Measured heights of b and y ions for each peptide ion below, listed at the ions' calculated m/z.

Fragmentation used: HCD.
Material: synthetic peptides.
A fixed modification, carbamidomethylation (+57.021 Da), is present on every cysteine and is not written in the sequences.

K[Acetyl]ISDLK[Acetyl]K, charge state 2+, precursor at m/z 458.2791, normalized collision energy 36
745.4454 ... 230 y(6), 632.3614 ... 999 y(5), 599.3399 ... 30 b(5), 545.3293 ... 110 y(4), 486.2558 ... 270 b(4), 430.3024 ... 340 y(3),
371.2289 ... 50 b(3), 317.2183 ... 849 y(2), 284.1969 ... 340 b(2), 147.1128 ... 200 y(1)

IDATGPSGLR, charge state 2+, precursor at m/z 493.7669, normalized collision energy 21
873.4424 ... 423 y(9), 812.4149 ... 11 b(9), 758.4155 ... 771 y(8), 687.3784 ... 532 y(7), 586.3307 ... 999 y(6), 529.3093 ... 500 y(5),
458.2245 ... 130 b(5), 437.2249 ... 33 y(9)²⁺, 432.2565 ... 11 y(4), 401.2031 ... 271 b(4), 379.7114 ... 195 y(8)²⁺, 345.2245 ... 43 y(3),
344.1928 ... 33 y(7)²⁺, 300.1554 ... 337 b(3), 293.6690 ... 22 y(6)²⁺, 265.1583 ... 11 y(5)²⁺, 229.1183 ... 749 b(2), 175.1190 ... 33 y(1)

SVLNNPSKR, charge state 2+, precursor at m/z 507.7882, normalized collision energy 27
828.4686 ... 490 y(7), 715.3846 ... 440 y(6), 601.3416 ... 180 y(5), 528.2776 ... 70 b(5), 487.2987 ... 350 y(4), 464.2722 ... 100 y(8)²⁺,
414.7379 ... 999 y(7)²⁺, 414.2347 ... 70 b(4), 358.1959 ... 100 y(6)²⁺, 300.1918 ... 80 b(3), 187.1077 ... 430 b(2), 175.1190 ... 120 y(1)

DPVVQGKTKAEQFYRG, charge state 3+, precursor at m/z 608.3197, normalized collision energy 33
1284.6696 ... 50 y(11), 1227.6481 ... 10 y(10), 1099.5531 ... 150 y(9), 998.5054 ... 110 y(8), 870.4105 ... 340 y(7), 854.4625 ... 20 y(15)²⁺,
805.9361 ... 280 y(14)²⁺, 799.3734 ... 220 y(6), 796.4094 ... 10 b(14)²⁺, 756.4019 ... 999 y(13)²⁺, 706.8677 ... 500 y(12)²⁺, 670.3307 ... 230 y(5),
642.8384 ... 569 y(11)²⁺, 614.3276 ... 110 y(10)²⁺, 577.3142 ... 50 b(11)²⁺, 550.2802 ... 110 y(9)²⁺, 542.2722 ... 170 y(4), 539.2824 ... 50 b(5),
512.7929 ... 10 b(10)²⁺, 499.7563 ... 40 y(8)²⁺, 411.2238 ... 180 b(4), 395.2037 ... 90 y(3), 312.1554 ... 849 b(3), 232.1404 ... 40 y(2),
213.0870 ... 599 b(2)

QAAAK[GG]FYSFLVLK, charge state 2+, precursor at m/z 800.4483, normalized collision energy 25
1453.7838 ... 40 b(12), 1400.7937 ... 220 y(11), 1340.6997 ... 110 b(11), 1329.7566 ... 250 y(10), 1258.7194 ... 220 y(9), 1241.6313 ... 40 b(10),
1016.5815 ... 999 y(8), 869.5131 ... 490 y(7), 736.4190 ... 90 y(12)²⁺, 731.3835 ... 70 b(6), 706.4498 ... 330 y(6), 700.9005 ... 420 y(11)²⁺,
665.3819 ... 290 y(10)²⁺, 629.8633 ... 330 y(9)²⁺, 621.3193 ... 40 b(10)²⁺, 619.4178 ... 70 y(5), 584.3151 ... 130 b(5), 472.3493 ... 110 y(4),
359.2653 ... 150 y(3), 342.1772 ... 140 b(4), 271.1401 ... 170 b(3), 260.1969 ... 340 y(2), 147.1128 ... 160 y(1)

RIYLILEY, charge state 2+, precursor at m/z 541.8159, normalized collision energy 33
901.5505 ... 699 b(7), 772.5080 ... 749 b(6), 659.4239 ... 999 b(5), 546.3398 ... 340 b(4), 433.2558 ... 40 b(3), 424.2078 ... 20 y(3),
311.1237 ... 40 y(2), 182.0812 ... 689 y(1)

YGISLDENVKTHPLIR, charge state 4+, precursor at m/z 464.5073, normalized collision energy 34
1321.7223 ... 20 y(11), 1206.6953 ... 20 y(10), 1077.6527 ... 60 y(9), 963.6098 ... 80 y(8), 864.5414 ... 460 y(7), 761.4229 ... 799 y(13)²⁺,
736.4464 ... 579 y(6), 717.9068 ... 230 y(12)²⁺, 661.3647 ... 999 y(11)²⁺, 649.3192 ... 20 b(6), 635.3987 ... 370 y(5), 603.8513 ... 320 y(10)²⁺,
539.3300 ... 210 y(9)²⁺, 523.2753 ... 10 b(14)³⁺, 507.9510 ... 110 y(13)³⁺, 498.3398 ... 879 y(4), 482.3085 ... 130 y(8)²⁺, 478.9403 ... 90 y(12)³⁺,
441.2456 ... 40 y(11)³⁺, 432.7743 ... 180 y(7)²⁺, 421.2082 ... 40 b(4), 401.2871 ... 180 y(3), 368.7269 ... 40 y(6)²⁺, 359.8891 ... 10 y(9)³⁺,
334.1761 ... 30 b(3), 318.2030 ... 60 y(5)²⁺, 288.2030 ... 130 y(2), 249.6736 ... 350 y(4)²⁺, 221.0921 ... 320 b(2), 175.1190 ... 300 y(1)

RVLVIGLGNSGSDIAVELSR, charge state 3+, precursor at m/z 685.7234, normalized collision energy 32
1304.6440 ... 60 y(13), 1268.6957 ... 200 b(13), 1247.6227 ... 50 y(12), 1153.6688 ... 30 b(12), 1133.5797 ... 160 y(11), 1066.6367 ... 40 b(11),
1046.5476 ... 330 y(10), 1009.6153 ... 50 b(10), 989.5262 ... 180 y(9), 922.5833 ... 150 b(9), 902.4942 ... 240 y(8), 808.5403 ... 260 b(8),
787.4672 ... 260 y(7), 751.5189 ... 400 b(7), 726.9121 ... 10 b(15)²⁺, 691.3936 ... 10 b(14)²⁺, 674.3832 ... 999 y(6), 638.4348 ... 440 b(6),
634.8515 ... 50 b(13)²⁺, 603.3461 ... 450 y(5), 581.4133 ... 350 b(5), 505.3113 ... 140 b(10)²⁺, 504.2776 ... 370 y(4), 468.3293 ... 280 b(4),
461.7953 ... 10 b(9)²⁺, 376.2631 ... 20 b(7)²⁺, 375.2350 ... 170 y(3), 369.2609 ... 60 b(3), 319.7210 ... 50 b(6)²⁺, 302.1767 ... 10 y(5)²⁺,
291.2103 ... 10 b(5)²⁺, 262.1510 ... 110 y(2), 256.1768 ... 20 b(2), 175.1190 ... 60 y(1)

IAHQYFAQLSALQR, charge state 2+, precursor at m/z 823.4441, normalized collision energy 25
1471.7692 ... 40 b(13), 1343.7107 ... 30 b(12), 1324.7008 ... 280 y(11), 1230.6266 ... 10 b(11), 1196.6422 ... 410 y(10), 1159.5895 ... 30 b(10),
1072.5575 ... 70 b(9), 1033.5789 ... 320 y(9), 959.4734 ... 60 b(8), 886.5105 ... 210 y(8), 831.4148 ... 60 b(7), 815.4734 ... 70 y(7),
766.9020 ... 170 y(13)²⁺, 760.3777 ... 100 b(6), 731.3835 ... 999 y(12)²⁺, 687.4148 ... 90 y(6), 662.8541 ... 20 y(11)²⁺, 613.3093 ... 170 b(5),
574.3307 ... 130 y(5), 487.2987 ... 60 y(4), 450.2459 ... 210 b(4), 416.2616 ... 30 y(3), 322.1874 ... 290 b(3), 303.1775 ... 40 y(2),
175.1190 ... 60 y(1)

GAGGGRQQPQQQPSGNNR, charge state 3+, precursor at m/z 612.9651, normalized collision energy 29
900.4282 ... 90 y(8), 854.9147 ... 919 y(16)²⁺, 826.4040 ... 280 y(15)²⁺, 797.8933 ... 240 y(14)²⁺, 769.3826 ... 200 y(13)²⁺, 712.3485 ... 450 b(8),
644.3110 ... 999 y(6), 597.2921 ... 270 b(12)²⁺, 584.2899 ... 60 b(7), 563.2734 ... 110 y(10)²⁺, 547.2583 ... 90 y(5), 533.2629 ... 110 b(11)²⁺,
469.2336 ... 100 b(10)²⁺, 450.7177 ... 50 y(8)²⁺, 322.6592 ... 60 y(6)²⁺, 300.1302 ... 80 b(5), 243.1088 ... 90 b(4), 186.0873 ... 170 b(3),
129.0659 ... 270 b(2)